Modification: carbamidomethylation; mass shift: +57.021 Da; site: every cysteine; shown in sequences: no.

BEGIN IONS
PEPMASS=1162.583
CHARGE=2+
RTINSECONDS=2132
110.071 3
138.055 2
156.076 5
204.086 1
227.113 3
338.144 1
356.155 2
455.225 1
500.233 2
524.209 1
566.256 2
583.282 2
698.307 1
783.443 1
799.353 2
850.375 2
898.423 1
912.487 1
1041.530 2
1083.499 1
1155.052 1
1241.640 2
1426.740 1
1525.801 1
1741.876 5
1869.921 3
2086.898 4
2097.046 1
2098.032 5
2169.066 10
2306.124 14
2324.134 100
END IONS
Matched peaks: 110.071 (immonium H) | 156.076 (y1) | 227.113 (y2) | 338.144 (y3-H2O) | 356.155 (y3) | 455.225 (y4) | 566.256 (y5-NH3) | 583.282 (y5) | 698.307 (y6) | 783.443 (b6) | 799.353 (y7) | 898.423 (y8) | 912.487 (b7) | 1041.530 (b8) | 1083.499 (y10) | 1241.640 (b10) | 1426.740 (b12) | 1525.801 (b13) | 1741.876 (b15) | 1869.921 (b16) | 2098.032 (b18) | 2169.066 (b19) | 2324.134 (parent)
Call: LRQKQEEESLGQVTDQVEAH - firm
Mods: none
Elemental formula: C96H158N30O37
Theoretical neutral mass: 2323.1404 Da
Intensity explained: 85%
Bond coverage: 12 of 19
Protein's organism: Mus musculus
Observed mass: 2323.151 Da
Residues the ladder does not order: L1-E6, S9-L10, G11-Q12

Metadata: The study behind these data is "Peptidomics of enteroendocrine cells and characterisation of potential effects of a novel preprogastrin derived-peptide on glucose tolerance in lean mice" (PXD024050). The sample was prepared from Mus musculus. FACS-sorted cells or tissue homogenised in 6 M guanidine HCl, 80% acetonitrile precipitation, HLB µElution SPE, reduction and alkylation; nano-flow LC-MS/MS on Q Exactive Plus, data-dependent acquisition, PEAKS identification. These peptides were analyzed without prior protease digestion.